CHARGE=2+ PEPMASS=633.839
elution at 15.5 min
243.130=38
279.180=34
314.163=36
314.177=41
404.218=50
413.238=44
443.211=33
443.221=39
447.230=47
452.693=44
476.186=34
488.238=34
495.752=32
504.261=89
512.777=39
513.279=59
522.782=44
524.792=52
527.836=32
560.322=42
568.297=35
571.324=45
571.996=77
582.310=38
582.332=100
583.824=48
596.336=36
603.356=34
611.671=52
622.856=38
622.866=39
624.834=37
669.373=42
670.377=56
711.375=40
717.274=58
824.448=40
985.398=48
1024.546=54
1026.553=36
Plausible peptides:
- IEAELEKVAHQ (prob. 99%)
Theoretical neutral mass: 1265.6616 Da
Share of listed intensity explained: 33%
Bond coverage: 5 of 10
Organism: Mus musculus
Residues whose order the peaks leave open: I1-E2, K7-Q11
Assignments: 243.130 is b2; 314.177 is b3; 404.218 is y7-17^2+; 443.211 is b4; 504.261 is y9-17^2+; 512.777 is y9^2+; 568.297 is y10-18^2+; 582.332 is y5; 624.834 is precursor-18^2+; 711.375 is y6; 824.448 is y7; 1024.546 is y9

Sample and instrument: The sample derives from Mus musculus. Conditions of this sample: material: pancreas; extract: endogenous peptide extract. Measurement was carried out with no protease digestion. Recorded on timsTOF HT.